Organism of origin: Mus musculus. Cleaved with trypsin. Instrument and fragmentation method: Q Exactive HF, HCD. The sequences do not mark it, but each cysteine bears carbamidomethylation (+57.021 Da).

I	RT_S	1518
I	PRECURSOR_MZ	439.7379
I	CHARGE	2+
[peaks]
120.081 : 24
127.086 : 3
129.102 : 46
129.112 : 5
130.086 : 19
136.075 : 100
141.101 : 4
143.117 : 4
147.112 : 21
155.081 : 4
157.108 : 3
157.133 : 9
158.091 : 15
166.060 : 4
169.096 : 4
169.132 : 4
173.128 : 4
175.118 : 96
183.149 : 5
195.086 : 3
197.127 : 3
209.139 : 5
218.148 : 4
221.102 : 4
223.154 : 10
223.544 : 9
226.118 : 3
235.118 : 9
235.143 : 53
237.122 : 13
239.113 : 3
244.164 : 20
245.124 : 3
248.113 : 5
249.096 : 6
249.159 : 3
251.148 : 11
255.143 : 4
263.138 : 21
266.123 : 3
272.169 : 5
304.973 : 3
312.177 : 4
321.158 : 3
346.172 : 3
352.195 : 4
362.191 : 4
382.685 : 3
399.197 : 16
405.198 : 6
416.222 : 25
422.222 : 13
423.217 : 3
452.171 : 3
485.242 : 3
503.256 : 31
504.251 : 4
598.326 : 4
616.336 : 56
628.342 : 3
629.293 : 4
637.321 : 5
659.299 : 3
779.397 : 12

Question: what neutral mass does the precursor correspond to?
Neutral mass = 2 × (m/z − 1.00728) = 877.461 Da.

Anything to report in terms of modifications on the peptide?
No modification to report.

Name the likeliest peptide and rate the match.
VYLSPGSR
Confidence: 0.99

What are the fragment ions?
175.118,y1
416.222,y4
503.256,y5
616.336,y6
779.397,y7
263.138,b2
157.108,y1-H2O
158.091,y1-NH3
399.197,y4-NH3
485.242,y5-H2O
598.326,y6-H2O
245.124,b2-H2O
235.143,a2
127.086,internal PG-CO
155.081,internal PG
129.112,imm. R
136.075,imm. Y

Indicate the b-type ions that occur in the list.
b2.